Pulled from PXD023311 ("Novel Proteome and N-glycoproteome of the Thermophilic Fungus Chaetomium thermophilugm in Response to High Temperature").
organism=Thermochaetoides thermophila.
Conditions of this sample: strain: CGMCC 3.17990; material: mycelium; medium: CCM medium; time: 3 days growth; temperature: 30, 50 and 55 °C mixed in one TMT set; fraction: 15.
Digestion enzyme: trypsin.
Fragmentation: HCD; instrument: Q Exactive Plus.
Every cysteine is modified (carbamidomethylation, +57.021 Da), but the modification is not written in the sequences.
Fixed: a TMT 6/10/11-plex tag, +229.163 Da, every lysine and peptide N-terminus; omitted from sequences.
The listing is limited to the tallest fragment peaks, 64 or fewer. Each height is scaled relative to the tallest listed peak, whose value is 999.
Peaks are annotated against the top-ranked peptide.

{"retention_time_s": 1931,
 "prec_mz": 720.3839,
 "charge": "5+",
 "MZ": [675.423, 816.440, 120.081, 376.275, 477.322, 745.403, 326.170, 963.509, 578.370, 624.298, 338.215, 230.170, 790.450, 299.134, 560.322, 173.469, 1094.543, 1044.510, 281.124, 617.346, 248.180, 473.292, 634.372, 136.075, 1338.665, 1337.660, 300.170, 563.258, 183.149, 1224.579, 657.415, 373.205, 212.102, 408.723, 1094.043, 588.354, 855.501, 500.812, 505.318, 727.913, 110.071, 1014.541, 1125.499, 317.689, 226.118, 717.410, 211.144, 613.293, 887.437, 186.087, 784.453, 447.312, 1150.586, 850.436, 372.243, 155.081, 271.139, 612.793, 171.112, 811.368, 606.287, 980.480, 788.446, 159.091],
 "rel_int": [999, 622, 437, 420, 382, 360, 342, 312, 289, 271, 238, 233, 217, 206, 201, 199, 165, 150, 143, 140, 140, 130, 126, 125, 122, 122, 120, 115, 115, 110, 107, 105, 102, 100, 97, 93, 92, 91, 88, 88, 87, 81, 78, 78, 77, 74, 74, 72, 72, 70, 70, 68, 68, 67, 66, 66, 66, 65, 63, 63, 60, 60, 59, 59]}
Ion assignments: 376.275 (y1), 477.322 (y2), 578.370 (y3), 675.423 (y4), 338.215 (y4 2+), 790.450 (y5), 372.243 (b2), 473.292 (b3), 560.322 (b4), 617.346 (b5), 745.403 (b6), 816.440 (b7), 963.509 (b8), 887.437 (b15 2+), 980.480 (b16 2+), 1044.510 (b17 2+), 1094.043 (b18 2+), 1150.586 (b19 2+), 657.415 (y4-H2O), 717.410 (a6), 788.446 (a7), 155.081 (PG internal), 183.149 (LP-CO internal), 186.087 (GQ internal), 211.144 (LP internal), 212.102 (PGG internal), 226.118 (PQ internal), 299.134 (PGGS internal), 326.170 (PLD internal), 110.071 (immonium H), 120.081 (immonium F), 159.091 (immonium W), 230.170 (intact tag), 1094.543 (b18 2+ isotope)
Proposed peptides:
  AATSGQAFPQSVFDHWQVLPGGSPLDPTTK (0.90)
Molecular formula: C158[13C]8H251N39[15N]2O48; Error: +4.5 ppm; Explained intensity: 70%; From protein: Elongation factor 2 (CTHT_0033570, G0S5T7); Observed mass: 3596.883 Da; Order not fixed by the main ion series: A1-A2, P9-H15, P20-L25